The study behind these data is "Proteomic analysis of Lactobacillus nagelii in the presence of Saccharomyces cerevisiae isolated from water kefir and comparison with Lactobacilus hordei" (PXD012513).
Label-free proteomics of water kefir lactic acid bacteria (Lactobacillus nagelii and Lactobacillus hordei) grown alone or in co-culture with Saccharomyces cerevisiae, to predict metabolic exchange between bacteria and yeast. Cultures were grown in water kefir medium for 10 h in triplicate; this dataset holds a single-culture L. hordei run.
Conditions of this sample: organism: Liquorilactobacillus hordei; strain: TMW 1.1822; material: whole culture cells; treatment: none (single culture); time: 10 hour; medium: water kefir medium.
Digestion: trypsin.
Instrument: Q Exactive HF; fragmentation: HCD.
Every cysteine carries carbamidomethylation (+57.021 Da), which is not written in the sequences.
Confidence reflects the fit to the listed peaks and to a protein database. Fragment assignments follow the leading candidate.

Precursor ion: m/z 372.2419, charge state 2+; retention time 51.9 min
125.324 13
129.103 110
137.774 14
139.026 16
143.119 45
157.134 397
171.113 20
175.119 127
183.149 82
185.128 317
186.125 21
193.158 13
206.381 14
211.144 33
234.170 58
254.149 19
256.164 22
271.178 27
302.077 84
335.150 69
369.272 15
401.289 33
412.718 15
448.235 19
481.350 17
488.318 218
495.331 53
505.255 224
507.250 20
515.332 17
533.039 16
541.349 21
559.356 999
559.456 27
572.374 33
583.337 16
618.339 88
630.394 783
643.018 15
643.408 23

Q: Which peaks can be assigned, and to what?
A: y1 +R at 175.119 | y4 +IIS at 488.318 | y5 +A at 559.356 | y6 +A at 630.394 | b2 +LA at 185.128 | b3 +A at 256.164 | y5-H2O at 541.349 | y5-H2O 2+ at 271.178 | a2 at 157.134

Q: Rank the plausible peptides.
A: LAAIISR - 90%
Further peaks fit a co-eluting peptide: VGKPILGICR (3+, m/z 371.56): y2 at 335.150 | y3 at 448.235 | b5 at 495.331 | y4 at 505.255 | y5 at 618.339